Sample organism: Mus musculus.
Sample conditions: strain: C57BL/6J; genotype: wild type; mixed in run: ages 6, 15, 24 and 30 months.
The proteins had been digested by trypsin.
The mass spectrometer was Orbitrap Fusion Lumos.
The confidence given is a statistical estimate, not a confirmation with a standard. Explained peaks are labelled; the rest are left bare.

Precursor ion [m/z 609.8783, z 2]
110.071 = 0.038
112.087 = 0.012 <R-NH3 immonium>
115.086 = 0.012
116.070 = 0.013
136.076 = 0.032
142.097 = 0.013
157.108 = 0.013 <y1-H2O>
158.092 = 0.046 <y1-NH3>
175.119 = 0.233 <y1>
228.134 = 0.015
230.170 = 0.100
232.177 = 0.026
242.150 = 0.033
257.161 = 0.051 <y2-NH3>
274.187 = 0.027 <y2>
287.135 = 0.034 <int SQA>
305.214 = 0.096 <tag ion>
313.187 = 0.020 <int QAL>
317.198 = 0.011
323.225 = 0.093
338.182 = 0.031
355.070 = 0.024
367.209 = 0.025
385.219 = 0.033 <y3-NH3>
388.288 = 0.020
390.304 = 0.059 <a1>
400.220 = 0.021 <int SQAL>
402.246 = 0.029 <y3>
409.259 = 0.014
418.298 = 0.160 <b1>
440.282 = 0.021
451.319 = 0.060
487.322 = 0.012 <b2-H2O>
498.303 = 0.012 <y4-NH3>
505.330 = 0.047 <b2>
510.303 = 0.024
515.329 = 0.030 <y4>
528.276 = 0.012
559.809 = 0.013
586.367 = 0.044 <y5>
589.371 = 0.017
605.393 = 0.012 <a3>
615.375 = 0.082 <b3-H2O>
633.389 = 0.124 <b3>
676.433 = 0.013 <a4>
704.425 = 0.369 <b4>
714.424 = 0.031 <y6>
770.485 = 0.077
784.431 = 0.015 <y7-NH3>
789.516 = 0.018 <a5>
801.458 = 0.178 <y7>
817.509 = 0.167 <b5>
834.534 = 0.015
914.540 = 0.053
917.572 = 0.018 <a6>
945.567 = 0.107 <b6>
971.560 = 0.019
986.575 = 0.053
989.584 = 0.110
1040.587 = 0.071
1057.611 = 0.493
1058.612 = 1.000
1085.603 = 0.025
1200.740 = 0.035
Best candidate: (tmtpro)-LSQALQVR (confidence 0.99)
Elemental formula: C47[13C]7H96N14[15N]2O15 | Monoisotopic mass: 1217.7417 Da | Error: +0.3 ppm | Intensity explained: 45% | Cleavages seen: 7 of 7 | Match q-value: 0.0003 | Protein: Rab GTPase-binding effector protein 2 (Rabep2, Q91WG2) | Location: 516-523 | Neutral mass: 1217.742 Da | Order taken from the database: none